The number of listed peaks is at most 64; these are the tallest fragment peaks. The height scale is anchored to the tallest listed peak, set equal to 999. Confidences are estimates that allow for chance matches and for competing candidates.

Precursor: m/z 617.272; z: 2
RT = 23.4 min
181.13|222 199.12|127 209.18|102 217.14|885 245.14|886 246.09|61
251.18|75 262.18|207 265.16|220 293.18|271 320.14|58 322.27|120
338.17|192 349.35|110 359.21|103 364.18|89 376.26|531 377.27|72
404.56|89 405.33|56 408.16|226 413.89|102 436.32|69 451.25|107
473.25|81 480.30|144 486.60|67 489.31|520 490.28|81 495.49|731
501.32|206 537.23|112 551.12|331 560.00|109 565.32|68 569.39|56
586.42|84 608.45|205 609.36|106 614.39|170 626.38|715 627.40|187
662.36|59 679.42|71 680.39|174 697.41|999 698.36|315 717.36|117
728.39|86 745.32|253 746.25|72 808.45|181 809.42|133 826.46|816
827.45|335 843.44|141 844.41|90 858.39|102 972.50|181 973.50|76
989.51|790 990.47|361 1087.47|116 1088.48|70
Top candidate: DEYEAHINDK
Confidence: almost certain, 99%
PTMs: none
Molecular formula: C52H76N14O21
Explained intensity: 75%
Bond coverage: 9 of 9
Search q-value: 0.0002
Observed mass: 1232.529 Da
Fragment matches: 262.18 -> y2+; 376.26 -> y3+; 489.31 -> y4+; 626.38 -> y5+; 697.41 -> y6+; 349.35 -> y6++; 826.46 -> y7+; 413.89 -> y7++; 989.51 -> y8+; 495.49 -> y8++; 560.00 -> y9++; 245.14 -> b2+; 408.16 -> b3+; 537.23 -> b4+; 745.32 -> b6+; 858.39 -> b7+; 972.50 -> b8+; 1087.47 -> b9+; 359.21 -> y3-NH3+; 679.42 -> y6-H2O+; 680.39 -> y6-NH3+; 808.45 -> y7-H2O+; 217.14 -> a2+; 717.36 -> a6+; 608.45 -> p-H2O++; 377.27 -> y3+ isotope; 490.28 -> y4+ isotope; 627.40 -> y5+ isotope; 698.36 -> y6+ isotope; 746.25 -> b6+ isotope; 827.45 -> y7+ isotope; 973.50 -> b8+ isotope; 990.47 -> y8+ isotope; 1088.48 -> b9+ isotope

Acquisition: Sample conditions: organism: enrichment culture (Acetobacterium wieringae and Comamonas sp.); material: cells; medium: H2/bicarbonate minimal medium; treatment: no isoprene; time: 10 days. Digestion of the proteins employed trypsin. Acquisition details: instrument Orbitrap Fusion Lumos, fragmentation HCD. Fragments were measured at unit resolution, so match them within 0.5 m/z.